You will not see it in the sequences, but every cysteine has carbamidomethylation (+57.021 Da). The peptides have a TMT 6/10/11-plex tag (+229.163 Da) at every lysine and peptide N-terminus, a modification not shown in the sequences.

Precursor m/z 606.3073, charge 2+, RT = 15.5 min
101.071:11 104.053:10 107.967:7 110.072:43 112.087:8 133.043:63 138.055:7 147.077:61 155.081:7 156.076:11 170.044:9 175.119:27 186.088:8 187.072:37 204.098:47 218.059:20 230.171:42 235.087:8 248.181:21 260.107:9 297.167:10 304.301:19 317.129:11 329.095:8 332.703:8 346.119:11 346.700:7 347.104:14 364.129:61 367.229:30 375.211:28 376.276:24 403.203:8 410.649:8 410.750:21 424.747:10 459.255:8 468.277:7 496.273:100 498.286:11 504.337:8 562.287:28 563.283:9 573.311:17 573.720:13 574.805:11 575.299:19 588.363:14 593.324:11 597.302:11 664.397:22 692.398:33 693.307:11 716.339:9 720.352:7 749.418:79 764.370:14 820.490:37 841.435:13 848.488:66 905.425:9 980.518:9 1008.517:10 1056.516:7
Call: HEPVGVCGQ
ID confidence: confident, 99%
Alternatives: none close
Chemical formula: C48[13C]4H83N14[15N]O16S
Share of listed intensity explained: 68%
Cleavages seen: 8 of 8
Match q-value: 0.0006
Observed mass: 1210.600 Da
Order not shown by the fragments: none
Peaks accounted for:
101.071 → Q immonium
110.072 → H immonium
133.043 → C(cam) immonium
147.077 → y1
186.088 → y2-18
187.072 → y2-17
204.098 → y2
218.059 → internal CG
230.171 → tag ion
260.107 → internal VC
317.129 → internal GVC
346.119 → y3-18
346.700 → b4(2+)
347.104 → y3-17
364.129 → y3
367.229 → b1
375.211 → b5(2+)
424.747 → b6(2+)
468.277 → a2
496.273 → b2
593.324 → b3
597.302 → precursor-18(2+)
664.397 → a4
692.398 → b4
716.339 → y7
749.418 → b5
820.490 → a6
848.488 → b6
980.518 → a7
1008.517 → b7

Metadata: Organism(s): Rattus norvegicus. The proteins underwent trypsin digestion. Spectra were recorded on Q Exactive HF using HCD fragmentation.